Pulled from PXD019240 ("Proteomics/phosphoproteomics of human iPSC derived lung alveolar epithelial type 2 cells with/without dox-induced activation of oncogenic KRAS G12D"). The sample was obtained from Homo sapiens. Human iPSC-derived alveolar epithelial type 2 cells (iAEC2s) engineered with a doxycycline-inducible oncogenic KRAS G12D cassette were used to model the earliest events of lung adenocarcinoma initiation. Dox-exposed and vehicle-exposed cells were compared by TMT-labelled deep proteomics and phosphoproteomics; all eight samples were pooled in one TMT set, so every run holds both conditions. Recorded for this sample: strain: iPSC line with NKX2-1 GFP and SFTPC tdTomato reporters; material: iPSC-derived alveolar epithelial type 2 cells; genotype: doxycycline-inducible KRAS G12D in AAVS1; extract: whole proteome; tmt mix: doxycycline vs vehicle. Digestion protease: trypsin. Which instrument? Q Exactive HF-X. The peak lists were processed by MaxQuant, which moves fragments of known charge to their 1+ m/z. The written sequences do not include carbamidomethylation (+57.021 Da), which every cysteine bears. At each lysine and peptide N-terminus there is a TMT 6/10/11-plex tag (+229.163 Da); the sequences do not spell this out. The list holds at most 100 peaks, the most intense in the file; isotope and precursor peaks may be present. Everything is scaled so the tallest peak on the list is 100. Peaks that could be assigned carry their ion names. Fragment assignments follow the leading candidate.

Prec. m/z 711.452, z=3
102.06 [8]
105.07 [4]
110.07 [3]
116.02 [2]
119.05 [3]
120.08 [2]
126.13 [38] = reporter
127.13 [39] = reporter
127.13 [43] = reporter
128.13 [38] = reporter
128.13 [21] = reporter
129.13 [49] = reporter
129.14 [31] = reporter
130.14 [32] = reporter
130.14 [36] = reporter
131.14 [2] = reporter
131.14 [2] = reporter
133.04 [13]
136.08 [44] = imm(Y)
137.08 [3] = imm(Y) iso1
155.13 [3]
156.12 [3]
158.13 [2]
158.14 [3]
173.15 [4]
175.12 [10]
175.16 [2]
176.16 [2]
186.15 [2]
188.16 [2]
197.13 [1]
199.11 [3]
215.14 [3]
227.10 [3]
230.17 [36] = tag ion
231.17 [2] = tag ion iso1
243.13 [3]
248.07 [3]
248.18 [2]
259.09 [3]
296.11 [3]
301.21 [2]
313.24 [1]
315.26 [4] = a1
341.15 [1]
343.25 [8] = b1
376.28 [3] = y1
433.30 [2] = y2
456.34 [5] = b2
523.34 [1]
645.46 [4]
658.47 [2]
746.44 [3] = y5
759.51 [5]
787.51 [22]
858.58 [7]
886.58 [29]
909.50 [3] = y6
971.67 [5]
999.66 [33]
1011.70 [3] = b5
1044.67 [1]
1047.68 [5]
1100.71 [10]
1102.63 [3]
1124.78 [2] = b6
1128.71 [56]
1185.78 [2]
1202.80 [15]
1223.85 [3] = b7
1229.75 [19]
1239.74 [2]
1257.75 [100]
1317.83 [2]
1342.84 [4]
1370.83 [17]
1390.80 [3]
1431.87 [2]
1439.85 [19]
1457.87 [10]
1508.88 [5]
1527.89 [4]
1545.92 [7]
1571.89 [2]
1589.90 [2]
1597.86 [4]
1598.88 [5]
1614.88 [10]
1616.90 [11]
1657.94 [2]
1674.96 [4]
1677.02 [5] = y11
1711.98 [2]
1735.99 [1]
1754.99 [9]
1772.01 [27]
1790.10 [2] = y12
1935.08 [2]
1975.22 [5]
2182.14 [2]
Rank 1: IIPTKIVYGQQGK
Probability: 90%
Chemical formula: C91[13C]12H173N20[15N]3O24
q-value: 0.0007
Source protein: BRCA2-interacting transcriptional repressor EMSY (EMSY, Q7Z589)
Protein positions: 651-663
Measured neutral mass: 2131.334 Da